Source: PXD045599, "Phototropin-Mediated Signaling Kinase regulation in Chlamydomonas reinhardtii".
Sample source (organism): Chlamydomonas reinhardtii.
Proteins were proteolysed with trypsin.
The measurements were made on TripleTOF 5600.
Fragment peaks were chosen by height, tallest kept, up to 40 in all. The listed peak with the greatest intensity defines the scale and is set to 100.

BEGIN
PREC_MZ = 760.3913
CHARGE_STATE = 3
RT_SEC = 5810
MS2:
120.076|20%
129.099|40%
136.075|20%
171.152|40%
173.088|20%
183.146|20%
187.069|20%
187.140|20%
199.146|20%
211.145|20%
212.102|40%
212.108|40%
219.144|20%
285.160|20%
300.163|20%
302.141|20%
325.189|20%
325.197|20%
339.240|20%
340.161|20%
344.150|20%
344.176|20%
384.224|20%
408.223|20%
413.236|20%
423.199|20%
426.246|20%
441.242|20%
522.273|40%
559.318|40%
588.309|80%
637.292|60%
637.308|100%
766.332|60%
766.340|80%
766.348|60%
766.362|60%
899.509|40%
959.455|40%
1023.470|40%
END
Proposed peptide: VVPLFETLEDLDAAEDVM[Oxidation]TR (confidence 90%)
Modified residues: oxidation on M18
Elemental formula: C99H159N23O36S
Theoretical neutral mass: 2278.1039 Da
Precursor error: +21.1 ppm
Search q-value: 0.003
Neutral mass: 2278.152 Da
Residues the ladder does not order: P3-L8, E9-A14, M18-R20
What each peak is: a2 = 171.152; b2 = 199.146; y3 2+ = 212.102; y3 = 423.199; y4 = 522.273; y5 = 637.292; y6 = 766.340; b8 = 899.509